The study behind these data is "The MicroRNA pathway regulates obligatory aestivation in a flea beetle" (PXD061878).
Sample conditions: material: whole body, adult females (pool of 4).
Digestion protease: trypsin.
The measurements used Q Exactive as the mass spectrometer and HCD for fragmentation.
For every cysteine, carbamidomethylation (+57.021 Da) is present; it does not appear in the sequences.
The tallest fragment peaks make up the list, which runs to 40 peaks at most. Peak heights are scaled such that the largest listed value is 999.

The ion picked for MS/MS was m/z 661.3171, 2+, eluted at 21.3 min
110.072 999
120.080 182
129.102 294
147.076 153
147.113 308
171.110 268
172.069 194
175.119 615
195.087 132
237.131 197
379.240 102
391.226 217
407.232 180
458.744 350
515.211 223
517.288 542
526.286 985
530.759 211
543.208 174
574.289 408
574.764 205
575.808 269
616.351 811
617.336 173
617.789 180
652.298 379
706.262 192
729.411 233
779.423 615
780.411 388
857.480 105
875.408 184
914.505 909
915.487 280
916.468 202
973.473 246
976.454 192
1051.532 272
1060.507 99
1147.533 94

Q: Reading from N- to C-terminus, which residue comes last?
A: It is arginine (R).

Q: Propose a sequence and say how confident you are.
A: SSSSGHYVGWVR, probability 99%

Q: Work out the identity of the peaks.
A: y1 at 175.119, y4 at 517.288, y5 at 616.351, y6 at 779.423, y7 at 916.468, y7(2+) at 458.744, y10(2+) at 574.289, b6 at 543.208, b11 at 1147.533, a2 at 147.076, imm(H) at 110.072

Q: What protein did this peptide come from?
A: Ubiquitin carboxyl-terminal hydrolase (PSYICH_LOCUS5605, A0A9P0CRN2), residues 423 to 434.